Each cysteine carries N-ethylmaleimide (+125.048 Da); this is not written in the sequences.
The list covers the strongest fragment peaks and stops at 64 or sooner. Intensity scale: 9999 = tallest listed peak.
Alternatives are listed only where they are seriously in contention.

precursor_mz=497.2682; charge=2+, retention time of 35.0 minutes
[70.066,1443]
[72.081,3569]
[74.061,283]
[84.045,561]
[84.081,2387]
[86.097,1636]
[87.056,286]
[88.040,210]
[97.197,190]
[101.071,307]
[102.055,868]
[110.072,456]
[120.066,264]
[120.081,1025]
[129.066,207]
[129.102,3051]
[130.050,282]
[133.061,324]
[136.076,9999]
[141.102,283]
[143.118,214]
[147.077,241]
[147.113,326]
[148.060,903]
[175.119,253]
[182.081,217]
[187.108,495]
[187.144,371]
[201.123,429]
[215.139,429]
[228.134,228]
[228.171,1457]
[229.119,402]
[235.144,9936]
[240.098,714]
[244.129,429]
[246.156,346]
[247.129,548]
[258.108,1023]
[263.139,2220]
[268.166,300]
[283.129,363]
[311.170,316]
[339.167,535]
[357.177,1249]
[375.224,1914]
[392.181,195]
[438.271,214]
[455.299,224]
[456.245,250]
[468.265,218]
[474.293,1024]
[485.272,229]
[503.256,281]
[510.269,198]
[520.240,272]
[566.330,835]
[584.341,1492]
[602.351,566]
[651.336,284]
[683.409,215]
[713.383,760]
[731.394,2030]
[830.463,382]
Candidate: YVEQVKVE (99%)
Molecular formula: C45H72N10O15
Theoretical neutral mass: 992.5179 Da
Precursor mass error: +4.0 ppm
Backbone bonds with an ion: 7 of 7
Source protein: Troponin T (mup-2, Q27371)
Organism: Caenorhabditis elegans
Neutral mass: 992.522 Da
Termini: one end was not made by the enzyme
Order not fixed by the main ion series: none
Labelled peaks:
72.08	imm V
84.05	imm E-H2O
84.08	imm K-NH3
101.07	imm Q
102.06	imm E
130.05	y(1)-H2O
136.08	imm Y
148.06	y(1)
228.13	internal QV
228.17	internal VK
229.12	y(2)-H2O
235.14	a(2)
240.10	internal EQ-H2O
247.13	y(2)
258.11	internal EQ
263.14	b(2)
339.17	internal VEQ-H2O
357.18	internal VEQ
375.22	y(3)
392.18	b(3)
455.30	internal QVKV
456.25	internal VEQV
474.29	y(4)
485.27	internal EQVK
520.24	b(4)
584.34	y(5)-H2O
602.35	y(5)
713.38	y(6)-H2O
731.39	y(6)
830.46	y(7)

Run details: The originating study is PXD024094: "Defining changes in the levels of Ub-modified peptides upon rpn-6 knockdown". Organism: Caenorhabditis elegans. Study of how proteasome loss changes ubiquitinated peptides in young adult Caenorhabditis elegans. Day-5 adult worms were fed control vector RNAi or rpn-6 RNAi, and diGly-modified peptides were enriched and quantified label-free. The sample: material: whole worms; genotype: wild type; time: day 5 of adulthood; extract: diGly (K-ε-GG) peptide enrichment; treatment: vector RNAi (control). Protein cleavage by trypsin. The spectra come from Q Exactive HF, and fragmentation was by HCD.